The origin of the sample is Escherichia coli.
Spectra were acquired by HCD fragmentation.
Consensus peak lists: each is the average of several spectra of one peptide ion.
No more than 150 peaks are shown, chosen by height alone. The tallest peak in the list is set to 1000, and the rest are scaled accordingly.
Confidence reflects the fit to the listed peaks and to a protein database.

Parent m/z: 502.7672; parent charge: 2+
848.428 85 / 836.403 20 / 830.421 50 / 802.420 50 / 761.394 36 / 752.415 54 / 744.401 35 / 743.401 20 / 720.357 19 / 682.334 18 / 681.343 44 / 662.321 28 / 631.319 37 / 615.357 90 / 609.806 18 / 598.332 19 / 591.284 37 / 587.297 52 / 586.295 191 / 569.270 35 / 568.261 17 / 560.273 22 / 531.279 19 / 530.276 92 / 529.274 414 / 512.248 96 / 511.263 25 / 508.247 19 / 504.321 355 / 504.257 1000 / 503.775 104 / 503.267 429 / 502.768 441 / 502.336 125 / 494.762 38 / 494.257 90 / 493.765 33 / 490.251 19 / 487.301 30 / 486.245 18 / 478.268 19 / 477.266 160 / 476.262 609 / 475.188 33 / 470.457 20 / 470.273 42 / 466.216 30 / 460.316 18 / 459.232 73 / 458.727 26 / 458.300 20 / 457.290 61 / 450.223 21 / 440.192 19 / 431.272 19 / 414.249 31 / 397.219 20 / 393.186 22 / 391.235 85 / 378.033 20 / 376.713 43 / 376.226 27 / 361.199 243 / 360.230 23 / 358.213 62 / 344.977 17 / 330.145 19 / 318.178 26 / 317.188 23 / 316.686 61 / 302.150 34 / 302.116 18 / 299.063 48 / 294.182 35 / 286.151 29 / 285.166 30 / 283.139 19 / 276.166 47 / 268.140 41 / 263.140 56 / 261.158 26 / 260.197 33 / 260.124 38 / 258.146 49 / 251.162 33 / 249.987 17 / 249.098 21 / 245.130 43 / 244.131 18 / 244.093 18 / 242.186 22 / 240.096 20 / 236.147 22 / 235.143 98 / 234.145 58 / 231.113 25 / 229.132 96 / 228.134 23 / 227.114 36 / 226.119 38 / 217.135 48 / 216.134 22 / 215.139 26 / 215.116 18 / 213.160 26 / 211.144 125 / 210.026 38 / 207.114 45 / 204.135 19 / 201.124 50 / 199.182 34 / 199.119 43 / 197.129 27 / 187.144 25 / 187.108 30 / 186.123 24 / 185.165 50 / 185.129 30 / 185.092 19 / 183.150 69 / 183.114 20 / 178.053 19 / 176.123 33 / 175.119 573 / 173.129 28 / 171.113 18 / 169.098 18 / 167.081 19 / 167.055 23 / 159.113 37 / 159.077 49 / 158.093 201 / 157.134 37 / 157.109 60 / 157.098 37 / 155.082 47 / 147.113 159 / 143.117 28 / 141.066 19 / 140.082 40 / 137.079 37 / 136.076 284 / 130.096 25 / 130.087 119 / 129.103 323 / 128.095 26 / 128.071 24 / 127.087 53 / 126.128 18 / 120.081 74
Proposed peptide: RSVADGPFR - 99%
Modifications: none | Chemical formula: C43H69N15O13 | Explained intensity: 44% | Protein match: HTH-type transcriptional repressor PurR (purR, P0ACP7) | Species: Escherichia coli | Order not shown by the fragments: P7-F8
Explained peaks: 175.119 (y_1 +R); 476.262 (y_4 +GPF); 591.284 (y_5 +D); 662.321 (y_6 +A); 761.394 (y_7 +V); 848.428 (y_8 +S); 414.249 (b_4); 529.274 (b_5 +D); 586.295 (b_6 +G); 830.421 (b_8 +PF); 157.109 (y_1-H2O); 158.093 (y_1-NH3); 459.232 (y_4-NH3); 227.114 (b_2-NH3); 397.219 (b_4-NH3); 511.263 (b_5-H2O); 512.248 (b_5-NH3); 569.270 (b_6-NH3); 802.420 (a_8); 493.765 (p-H2O++); 494.257 (p-NH3++); 502.768 (p++); 127.087 (internal GP-CO); 143.117 (internal VA-CO); 155.082 (internal GP); 159.113 (internal SV-CO); 169.098 (internal SV-H2O); 171.113 (internal VA); 187.108 (internal SV); 217.135 (internal PF-CO); 244.093 (internal ADG); 245.130 (internal PF); 258.146 (internal SVA); 302.150 (internal GPF); 120.081 (imm(F)); 176.123 (y_1 isotope); 477.266 (y_4 isotope); 478.268 (y_4 2nd isotope); 494.762 (p-NH3++ isotope); 503.267 (p++ isotope); 503.775 (p++ 2nd isotope); 530.276 (b_5 isotope); 531.279 (b_5 2nd isotope); 587.297 (b_6 isotope)